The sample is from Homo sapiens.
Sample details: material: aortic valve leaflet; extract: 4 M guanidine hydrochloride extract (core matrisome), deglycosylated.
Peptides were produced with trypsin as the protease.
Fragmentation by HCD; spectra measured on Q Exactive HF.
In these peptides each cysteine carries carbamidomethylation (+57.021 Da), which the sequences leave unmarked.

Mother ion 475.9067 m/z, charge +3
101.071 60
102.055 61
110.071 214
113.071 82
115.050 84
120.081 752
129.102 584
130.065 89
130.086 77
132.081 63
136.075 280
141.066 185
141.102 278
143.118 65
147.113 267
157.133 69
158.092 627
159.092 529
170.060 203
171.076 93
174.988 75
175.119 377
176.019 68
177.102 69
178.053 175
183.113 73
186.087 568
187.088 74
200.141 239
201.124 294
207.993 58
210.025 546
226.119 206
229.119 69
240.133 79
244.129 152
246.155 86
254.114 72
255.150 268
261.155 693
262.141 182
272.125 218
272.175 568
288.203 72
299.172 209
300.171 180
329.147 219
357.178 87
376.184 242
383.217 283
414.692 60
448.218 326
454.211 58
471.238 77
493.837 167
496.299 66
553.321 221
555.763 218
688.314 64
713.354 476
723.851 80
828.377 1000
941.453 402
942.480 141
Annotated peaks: 175.119 -> y1, 246.155 -> y2, 383.217 -> y3, 496.299 -> y4, 553.321 -> y5, 357.178 -> y6(2+), 828.377 -> y7, 414.692 -> y7(2+), 941.453 -> y8, 471.238 -> y8(2+), 186.087 -> b2, 299.172 -> b3, 713.354 -> b6, 555.763 -> y9-17(2+), 158.092 -> a2, 110.071 -> imm. H, 159.092 -> imm. W
ID: NAIWIDCGIHAR, probability 0.99
Mods: only the fixed ones | Calculated monoisotopic mass: 1424.6983 Da | Precursor mass error: -0.0 ppm | Backbone bonds with an ion: 10 of 11 | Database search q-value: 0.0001 | Protein's organism: Homo sapiens | Order not fixed by the main ion series: N1-A2